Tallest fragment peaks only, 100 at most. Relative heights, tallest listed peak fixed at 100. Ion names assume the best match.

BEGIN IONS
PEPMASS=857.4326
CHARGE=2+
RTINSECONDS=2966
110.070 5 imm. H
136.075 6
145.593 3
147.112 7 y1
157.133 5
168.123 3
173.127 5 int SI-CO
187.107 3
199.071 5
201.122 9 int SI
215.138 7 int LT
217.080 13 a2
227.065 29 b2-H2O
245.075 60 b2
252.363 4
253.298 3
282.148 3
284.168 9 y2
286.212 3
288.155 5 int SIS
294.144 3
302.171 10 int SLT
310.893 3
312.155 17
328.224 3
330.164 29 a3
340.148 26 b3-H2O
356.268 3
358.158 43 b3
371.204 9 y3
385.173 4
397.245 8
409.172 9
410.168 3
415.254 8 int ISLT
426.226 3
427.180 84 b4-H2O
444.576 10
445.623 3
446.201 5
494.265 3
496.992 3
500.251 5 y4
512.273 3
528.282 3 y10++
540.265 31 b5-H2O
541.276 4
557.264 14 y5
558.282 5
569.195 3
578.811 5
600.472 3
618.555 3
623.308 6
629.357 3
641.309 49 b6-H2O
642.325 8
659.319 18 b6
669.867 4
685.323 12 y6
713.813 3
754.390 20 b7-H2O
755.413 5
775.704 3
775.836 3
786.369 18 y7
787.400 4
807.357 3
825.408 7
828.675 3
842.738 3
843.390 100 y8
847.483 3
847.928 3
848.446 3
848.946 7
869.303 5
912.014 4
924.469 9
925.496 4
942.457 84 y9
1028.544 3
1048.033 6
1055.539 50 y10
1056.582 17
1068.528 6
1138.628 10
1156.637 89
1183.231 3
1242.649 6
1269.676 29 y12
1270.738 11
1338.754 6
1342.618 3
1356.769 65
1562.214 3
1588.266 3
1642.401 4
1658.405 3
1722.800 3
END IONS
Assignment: [Acetyl]-DSISLTIVGTQGESHK (0.99)
Elemental formula: C72H120N20O28 | Precursor mass error: -4.3 ppm | Intensity explained: 62% | Bonds covered: 13 of 15 | From protein: Arachidonate 12-lipoxygenase, 12R-type (ALOX12B, O75342) | Neutral mass: 1712.851 Da | Stretches of unproven order: D1-S2, L5-T6

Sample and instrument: The sample originates from Homo sapiens. The proteins were cleaved with trypsin. Ion dissociation was performed by HCD.